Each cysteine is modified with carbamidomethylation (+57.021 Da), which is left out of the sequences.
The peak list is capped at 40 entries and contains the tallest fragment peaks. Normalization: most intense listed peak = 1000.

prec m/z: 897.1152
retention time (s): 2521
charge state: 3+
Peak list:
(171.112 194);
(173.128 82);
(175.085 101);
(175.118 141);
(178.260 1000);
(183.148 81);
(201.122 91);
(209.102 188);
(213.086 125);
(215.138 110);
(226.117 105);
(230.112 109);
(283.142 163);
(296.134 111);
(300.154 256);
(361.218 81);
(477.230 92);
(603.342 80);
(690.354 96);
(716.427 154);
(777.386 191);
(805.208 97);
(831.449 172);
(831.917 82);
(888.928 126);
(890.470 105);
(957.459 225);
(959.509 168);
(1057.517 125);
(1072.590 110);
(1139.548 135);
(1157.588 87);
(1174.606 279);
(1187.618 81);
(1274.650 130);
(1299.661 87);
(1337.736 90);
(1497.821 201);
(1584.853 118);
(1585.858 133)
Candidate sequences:
* VAELYSIHN[+0.9840]SGDKSDIQDLLESVR | moderate
Precursor neutral mass: 2688.324 Da
Interpreted peaks: y1 +R at 175.118; y3 +SV at 361.218; y5 +LE at 603.342; y6 +L at 716.427; y7 +D at 831.449; y8 +Q at 959.509; y9 +I at 1072.590; y10 +D at 1187.618; y11 +S at 1274.650; y16 2+ at 888.928; y17 2+ +H at 957.459; y19 2+ +SI at 1057.517; b2 +VA at 171.112; b3 +E at 300.154; internal AELY at 477.230

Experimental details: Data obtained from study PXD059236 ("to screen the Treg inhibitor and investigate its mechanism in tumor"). Organism of origin: Homo sapiens. 293T-RUNX1-Clu-Myc cells pretreated with MG132 (5 µM, 1 h), then Lac for 6 h; anti-RUNX1 or IgG immunoprecipitation, SDS-PAGE with silver staining, gel strips cut into 2 mm slices, in-gel digestion; Orbitrap Fusion Lumos LC-MS/MS. Recorded for this sample: strain: HEK293T expressing RUNX1-Clu-Myc; genotype: overexpression of RUNX1-Clu-Myc; treatment: MG132 then Lanatoside C; dose: MG132 5 µM; time: MG132 1 h, then Lanatoside C 6 h. Proteins were digested with trypsin. Measured on Orbitrap Fusion Lumos (HCD).